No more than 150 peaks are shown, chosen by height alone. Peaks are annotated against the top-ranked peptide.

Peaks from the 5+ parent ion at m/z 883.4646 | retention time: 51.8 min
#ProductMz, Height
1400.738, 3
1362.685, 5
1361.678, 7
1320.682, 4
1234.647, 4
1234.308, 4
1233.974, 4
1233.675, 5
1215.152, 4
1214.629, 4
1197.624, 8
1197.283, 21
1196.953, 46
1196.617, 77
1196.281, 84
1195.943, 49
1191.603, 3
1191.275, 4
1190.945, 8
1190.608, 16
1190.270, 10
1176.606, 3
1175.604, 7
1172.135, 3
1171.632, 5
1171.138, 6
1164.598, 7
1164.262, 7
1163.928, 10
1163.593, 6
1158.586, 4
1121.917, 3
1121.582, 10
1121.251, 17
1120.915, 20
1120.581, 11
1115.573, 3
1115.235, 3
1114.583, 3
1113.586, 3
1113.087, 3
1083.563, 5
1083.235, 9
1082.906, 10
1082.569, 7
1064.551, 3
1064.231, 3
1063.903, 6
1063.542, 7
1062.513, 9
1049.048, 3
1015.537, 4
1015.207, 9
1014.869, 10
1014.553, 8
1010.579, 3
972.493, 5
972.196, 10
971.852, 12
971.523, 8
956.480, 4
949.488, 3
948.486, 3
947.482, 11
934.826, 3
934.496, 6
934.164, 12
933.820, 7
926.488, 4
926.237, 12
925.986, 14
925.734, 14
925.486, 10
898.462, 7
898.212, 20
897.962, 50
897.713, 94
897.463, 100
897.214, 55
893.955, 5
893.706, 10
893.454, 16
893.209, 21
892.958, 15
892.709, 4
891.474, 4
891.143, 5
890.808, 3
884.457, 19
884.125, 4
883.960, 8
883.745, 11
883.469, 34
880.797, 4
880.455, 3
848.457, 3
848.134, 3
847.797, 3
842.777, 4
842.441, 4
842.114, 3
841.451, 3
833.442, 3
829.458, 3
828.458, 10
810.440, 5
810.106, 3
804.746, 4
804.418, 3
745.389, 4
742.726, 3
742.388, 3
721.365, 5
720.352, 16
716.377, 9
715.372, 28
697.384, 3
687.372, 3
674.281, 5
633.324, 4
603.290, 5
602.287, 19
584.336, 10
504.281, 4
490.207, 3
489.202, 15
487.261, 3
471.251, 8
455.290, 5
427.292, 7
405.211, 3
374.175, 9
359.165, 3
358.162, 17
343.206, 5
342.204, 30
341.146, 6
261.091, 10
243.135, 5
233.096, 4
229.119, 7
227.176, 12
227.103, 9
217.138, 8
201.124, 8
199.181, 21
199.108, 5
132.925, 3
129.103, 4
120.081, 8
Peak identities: y3 +TER (405.211); y4 +V (504.281); y5 +E (633.324); y6 +S (720.352); y7 +I (833.442); y8 +N (947.482); y9 +D (1062.513); y10 +L (1175.604); y11 +W (1361.678); y12++ +K (745.389); y20++ (1171.138); y21+++ +S (810.106); y22+++ +L (847.797); y23+++ +E (890.808); y24+++ +E (933.820); y25+++ +L (971.523); y28+++ +GFE (1082.569); y29+++ +N (1120.581); y30+++ +E (1163.593); y31+++ +P (1195.943); b2 +IL (227.176); b3 +D (342.204); b4 +I (455.290); b5 +E (584.336); b6 +M (715.372); b7 +I (828.458); y4-NH3 (487.261); b7-H2O (810.440); a2 (199.181); a4 (427.292); internal-PEN (341.146); internal-DIE (358.162); internal-IEM (374.175); internal-LDIE (471.251); internal-DIEM (489.202); internal-PENGFE (674.281); Imm-F (120.081); b3 13C (343.206); internal-DIE 13C (359.165); internal-DIEM 13C (490.207); b6 13C (716.377); b7 13C (829.458); y22+++ 13C (848.134); y23+++ 13C (891.143); y23+++ 13C2 (891.474); y8 13C (948.486); y8 13C2 (949.488); y25+++ 13C (971.852); y28+++ 13C (1082.906); y28+++ 13C2 (1083.235); y28+++ 13C3 (1083.563); y29+++ 13C (1120.915); y29+++ 13C2 (1121.251); y29+++ 13C3 (1121.582); y30+++ 13C (1163.928); y30+++ 13C2 (1164.262); y30+++ 13C3 (1164.598); y20++ 13C (1171.632); y20++ 13C2 (1172.135); y10 13C (1176.606); y31+++ 13C (1196.281); y31+++ 13C2 (1196.617); y31+++ 13C3 (1196.953); y11 13C (1362.685)
Matches:
1. ILDIEMIPENGFELEELSPKAKEVAQKWLDNISEVTER, 0.99
Formula: C196H314N48O65S | Calculated mass: 4412.2461 Da | Share of listed intensity explained: 46% | Cleavages seen: 25 of 37 | Protein: S-adenosylmethionine synthase (mat, P0CW63) | Location: 359-396 | Protein's organism: Methanococcus maripaludis | Precursor neutral mass: 4412.287 Da | Order taken from the database: G11-E13, P19-Q26, T36-R38

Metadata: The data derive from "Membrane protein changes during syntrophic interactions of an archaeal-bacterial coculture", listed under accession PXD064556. Species in the dataset: Nitratidesulfovibrio vulgaris str. Hildenborough and Methanococcus maripaludis S2. Experimental condition: treatment: monoculture; material: whole cells; medium: CCMA medium, anaerobic, 37 °C; time: stationary phase. Proteolytic enzyme: trypsin. Measured on Orbitrap Exploris 480 (HCD).